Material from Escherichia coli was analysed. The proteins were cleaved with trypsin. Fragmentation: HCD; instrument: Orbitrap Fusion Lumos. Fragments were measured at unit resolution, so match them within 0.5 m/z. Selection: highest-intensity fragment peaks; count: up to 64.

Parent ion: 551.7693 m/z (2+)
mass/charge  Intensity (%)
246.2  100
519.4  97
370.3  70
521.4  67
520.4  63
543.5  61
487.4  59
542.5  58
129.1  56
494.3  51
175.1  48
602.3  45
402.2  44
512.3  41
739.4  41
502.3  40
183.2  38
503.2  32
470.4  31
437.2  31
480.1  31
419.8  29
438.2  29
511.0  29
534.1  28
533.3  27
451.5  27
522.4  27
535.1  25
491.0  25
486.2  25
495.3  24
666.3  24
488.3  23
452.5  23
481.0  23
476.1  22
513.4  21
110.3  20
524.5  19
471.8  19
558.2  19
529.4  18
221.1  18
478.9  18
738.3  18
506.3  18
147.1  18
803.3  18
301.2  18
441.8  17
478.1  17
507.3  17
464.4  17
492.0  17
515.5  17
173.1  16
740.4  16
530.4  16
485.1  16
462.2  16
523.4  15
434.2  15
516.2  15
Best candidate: VTVHM[Oxidation]SADAR
Certainty: high, 99%
Mods: oxidation on M5
Chemical formula: C44H75N15O16S
Calculated monoisotopic mass: 1101.5237 Da
Error: +0.3 ppm
Cleavages seen: 6 of 9
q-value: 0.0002
Source protein: D-serine dehydratase (dsdA, Q8XCK5)
Residues: 186-195
Matched peaks: 110.3 (H immonium) | 173.1 (a2+) | 175.1 (y1+) | 183.2 (b2-H2O+) | 246.2 (y2+) | 402.2 (y7++) | 437.2 (b4+) | 502.3 (y9++) | 519.4 (y5+) | 542.5 (p-H2O++) | 666.3 (y6+) | 803.3 (y7+)